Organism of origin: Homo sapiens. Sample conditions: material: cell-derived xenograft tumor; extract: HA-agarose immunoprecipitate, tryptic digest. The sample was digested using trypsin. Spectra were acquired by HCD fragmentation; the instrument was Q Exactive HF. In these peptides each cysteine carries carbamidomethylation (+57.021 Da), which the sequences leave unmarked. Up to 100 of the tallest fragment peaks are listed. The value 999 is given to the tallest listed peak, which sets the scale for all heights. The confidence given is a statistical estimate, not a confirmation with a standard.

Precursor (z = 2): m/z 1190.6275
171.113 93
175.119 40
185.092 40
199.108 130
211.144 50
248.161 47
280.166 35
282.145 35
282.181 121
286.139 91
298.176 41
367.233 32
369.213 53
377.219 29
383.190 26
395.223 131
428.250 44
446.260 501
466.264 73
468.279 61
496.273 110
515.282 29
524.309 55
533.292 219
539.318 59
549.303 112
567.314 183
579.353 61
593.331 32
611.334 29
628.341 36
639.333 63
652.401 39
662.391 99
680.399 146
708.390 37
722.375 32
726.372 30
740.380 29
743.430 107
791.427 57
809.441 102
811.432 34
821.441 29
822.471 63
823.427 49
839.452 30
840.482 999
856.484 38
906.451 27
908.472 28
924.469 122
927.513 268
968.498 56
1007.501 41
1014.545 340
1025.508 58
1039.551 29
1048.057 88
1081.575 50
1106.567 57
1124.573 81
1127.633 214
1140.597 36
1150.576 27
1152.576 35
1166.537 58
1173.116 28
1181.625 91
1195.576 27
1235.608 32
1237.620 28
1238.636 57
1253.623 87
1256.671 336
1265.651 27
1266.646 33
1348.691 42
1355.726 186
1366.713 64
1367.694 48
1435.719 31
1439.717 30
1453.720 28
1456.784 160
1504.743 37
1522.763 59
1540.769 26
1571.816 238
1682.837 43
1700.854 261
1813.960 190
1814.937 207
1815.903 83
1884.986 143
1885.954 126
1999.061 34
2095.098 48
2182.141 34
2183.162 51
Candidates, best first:
* TPSPLVLEGTEIQ[Deamidated]SSPPLSPTTK - 0.40
* TPSPLVLEGTIEQ[Deamidated]SSPPLSPTTK - 0.15
Observed mass: 2379.240 Da
Assignments (top candidate): 248.161: y2, 446.260: y4, 533.292: y5, 743.430: y7, 840.482: y8, 927.513: y9, 1014.545: y10, 1256.671: y12, 1884.986: y18, 2095.098: y20, 1048.057: y20^2, 2182.141: y21, 199.108: b2, 286.139: b3, 383.190: b4, 496.273: b5, 1124.573: b11, 1366.713: b13, 1453.720: b14, 1540.769: b15, 428.250: y4-H2O, 515.282: y5-H2O, 822.471: y8-H2O, 1367.694: y13-H2O, 1039.551: y20-NH3^2, 1106.567: b11-H2O, 1348.691: b13-H2O, 1435.719: b14-H2O, 1522.763: b15-H2O, 171.113: a2, 468.279: a5, 1181.625: precursor-H2O^2, 185.092: internal PS, 211.144: internal PL, 280.166: internal SPL-H2O, 282.145: internal PSP, 298.176: internal SPL, 593.331: internal PPLSPT, 2183.162: y21 M+1